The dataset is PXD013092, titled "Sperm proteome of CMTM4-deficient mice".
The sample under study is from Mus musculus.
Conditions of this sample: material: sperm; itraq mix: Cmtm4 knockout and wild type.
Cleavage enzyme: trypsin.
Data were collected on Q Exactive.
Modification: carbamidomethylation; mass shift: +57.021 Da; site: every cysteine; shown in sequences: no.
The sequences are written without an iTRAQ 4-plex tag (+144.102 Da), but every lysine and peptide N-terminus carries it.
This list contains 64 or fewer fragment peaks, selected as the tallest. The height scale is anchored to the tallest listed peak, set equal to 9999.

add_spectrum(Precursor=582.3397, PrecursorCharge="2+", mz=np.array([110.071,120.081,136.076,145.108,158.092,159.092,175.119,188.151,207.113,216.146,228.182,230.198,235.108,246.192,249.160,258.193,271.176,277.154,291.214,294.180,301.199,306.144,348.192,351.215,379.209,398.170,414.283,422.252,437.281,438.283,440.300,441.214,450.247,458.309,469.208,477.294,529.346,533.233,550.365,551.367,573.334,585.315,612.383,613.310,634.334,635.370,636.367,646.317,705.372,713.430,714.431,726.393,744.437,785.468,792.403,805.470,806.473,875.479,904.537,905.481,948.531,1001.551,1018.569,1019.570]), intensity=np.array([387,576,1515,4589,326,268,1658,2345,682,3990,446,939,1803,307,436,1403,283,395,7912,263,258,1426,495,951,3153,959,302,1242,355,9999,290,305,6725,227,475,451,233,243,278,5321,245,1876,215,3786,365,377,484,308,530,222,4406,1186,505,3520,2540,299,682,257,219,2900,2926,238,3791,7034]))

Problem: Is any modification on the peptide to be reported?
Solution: No.

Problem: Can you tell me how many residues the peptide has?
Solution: The peptide has 7 residues.

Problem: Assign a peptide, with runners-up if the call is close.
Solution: AYAYLFK - almost certain

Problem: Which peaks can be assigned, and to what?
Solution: y1 = 291.21 | y2 = 438.28 | y3 = 551.37 | y4 = 714.43 | y5 = 785.47 | y6 = 948.53 | b1 = 216.15 | b2 = 379.21 | b3 = 450.25 | b4 = 613.31 | b5 = 726.39 | a1 = 188.15 | a2 = 351.22 | a3 = 422.25 | a4 = 585.32 | precursor-H2O++ = 573.33 | int YA-CO = 207.11 | int YA = 235.11 | int YL-CO = 249.16 | int YL = 277.15 | int AYL = 348.19 | int YAY = 398.17 | Imm-F = 120.08 | Imm-Y = 136.08 | cleaved tag = 145.11

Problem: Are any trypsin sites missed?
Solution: The peptide contains none.

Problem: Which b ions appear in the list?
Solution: b1, b2, b3, b4 and b5.